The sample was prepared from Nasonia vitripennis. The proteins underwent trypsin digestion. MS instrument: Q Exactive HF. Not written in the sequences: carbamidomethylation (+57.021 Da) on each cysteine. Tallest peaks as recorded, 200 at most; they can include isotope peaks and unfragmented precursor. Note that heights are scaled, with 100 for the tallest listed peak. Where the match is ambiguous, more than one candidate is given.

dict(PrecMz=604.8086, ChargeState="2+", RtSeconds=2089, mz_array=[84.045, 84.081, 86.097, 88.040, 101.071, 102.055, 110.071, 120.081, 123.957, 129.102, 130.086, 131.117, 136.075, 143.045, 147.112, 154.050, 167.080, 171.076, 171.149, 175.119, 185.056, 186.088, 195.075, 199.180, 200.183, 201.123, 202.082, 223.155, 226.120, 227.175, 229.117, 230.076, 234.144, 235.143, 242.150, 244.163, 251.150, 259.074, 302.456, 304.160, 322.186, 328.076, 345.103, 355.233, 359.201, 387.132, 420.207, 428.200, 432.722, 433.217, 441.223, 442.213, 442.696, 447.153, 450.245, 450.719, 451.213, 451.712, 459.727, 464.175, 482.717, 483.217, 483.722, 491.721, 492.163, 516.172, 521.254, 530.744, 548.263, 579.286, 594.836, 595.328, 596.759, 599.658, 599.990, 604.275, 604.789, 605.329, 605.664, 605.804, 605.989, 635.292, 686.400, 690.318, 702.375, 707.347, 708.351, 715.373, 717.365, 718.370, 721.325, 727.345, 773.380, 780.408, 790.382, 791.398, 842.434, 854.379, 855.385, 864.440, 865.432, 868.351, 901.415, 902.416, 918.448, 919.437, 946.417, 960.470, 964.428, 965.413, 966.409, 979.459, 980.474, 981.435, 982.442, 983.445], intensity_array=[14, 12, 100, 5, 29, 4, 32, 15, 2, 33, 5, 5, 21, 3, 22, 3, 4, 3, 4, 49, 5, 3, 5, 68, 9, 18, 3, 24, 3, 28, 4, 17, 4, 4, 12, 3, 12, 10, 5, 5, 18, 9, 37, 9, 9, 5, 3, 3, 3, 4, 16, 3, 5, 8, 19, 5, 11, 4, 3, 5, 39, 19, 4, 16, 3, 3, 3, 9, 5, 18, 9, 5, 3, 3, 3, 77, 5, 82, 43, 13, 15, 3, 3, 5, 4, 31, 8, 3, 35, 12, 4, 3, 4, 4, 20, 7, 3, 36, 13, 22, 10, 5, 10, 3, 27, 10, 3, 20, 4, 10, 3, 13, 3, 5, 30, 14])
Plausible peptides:
- LLQM[Oxidation]QEQFR | almost certain, 99%
Mods: oxidation on M4
Chemical formula: C52H85N15O16S
Calculated mass: 1207.6019 Da
Error: +0.6 ppm
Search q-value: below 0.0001
Order not shown by the fragments: none
Annotated peaks:
imm. E-H2O	84.045
imm. L/I	86.097
imm. Q	101.071
imm. E	102.055
imm. F	120.081
y1	175.119
a2	199.180
a2 isotope	200.183
b2	227.175
int LQ	242.150
y2	322.186
b3	355.233
y3-NH3	433.217
y3	450.245
y7-CH4SO^2+	459.727
y7-H2O^2+	482.717
y7-H2O^2+ isotope	483.217
y7-H2O^2+ 2nd isotope	483.722
y7^2+	491.721
y8^2+	548.263
y4	579.286
y5-NH3	690.318
y5	707.347
y5 isotope	708.351
y6-CH4SO	790.382
y6	854.379
y6 isotope	855.385
y7-H2O	964.428
y7-NH3	965.413
y7-NH3 isotope	966.409
y7	982.442
y7 isotope	983.445